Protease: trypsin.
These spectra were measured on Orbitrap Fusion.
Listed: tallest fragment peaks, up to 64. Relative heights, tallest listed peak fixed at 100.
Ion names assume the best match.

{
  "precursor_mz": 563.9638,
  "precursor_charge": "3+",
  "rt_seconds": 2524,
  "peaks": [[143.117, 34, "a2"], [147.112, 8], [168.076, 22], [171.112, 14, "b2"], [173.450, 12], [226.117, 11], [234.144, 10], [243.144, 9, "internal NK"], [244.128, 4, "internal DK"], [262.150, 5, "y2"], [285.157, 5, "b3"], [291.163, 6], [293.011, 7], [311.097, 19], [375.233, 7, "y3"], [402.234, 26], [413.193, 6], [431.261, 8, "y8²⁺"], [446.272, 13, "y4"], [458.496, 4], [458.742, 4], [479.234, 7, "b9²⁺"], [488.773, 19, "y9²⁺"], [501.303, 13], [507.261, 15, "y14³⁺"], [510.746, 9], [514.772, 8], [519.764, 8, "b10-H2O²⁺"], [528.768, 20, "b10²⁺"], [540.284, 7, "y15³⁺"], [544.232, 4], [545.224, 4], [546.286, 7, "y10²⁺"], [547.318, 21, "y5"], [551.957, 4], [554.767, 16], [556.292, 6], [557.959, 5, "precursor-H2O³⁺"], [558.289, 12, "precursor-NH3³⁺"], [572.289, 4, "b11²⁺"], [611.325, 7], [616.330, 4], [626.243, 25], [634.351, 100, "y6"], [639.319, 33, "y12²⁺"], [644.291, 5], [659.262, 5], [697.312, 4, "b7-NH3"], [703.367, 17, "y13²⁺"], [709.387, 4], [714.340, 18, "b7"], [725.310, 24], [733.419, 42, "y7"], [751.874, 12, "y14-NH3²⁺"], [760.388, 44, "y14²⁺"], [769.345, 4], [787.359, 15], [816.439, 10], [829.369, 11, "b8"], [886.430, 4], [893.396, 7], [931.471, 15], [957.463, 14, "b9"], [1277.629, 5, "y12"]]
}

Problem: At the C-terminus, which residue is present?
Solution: Arginine, written R.

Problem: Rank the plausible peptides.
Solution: AVNKGEDDKVSTALSR, almost certain, 99%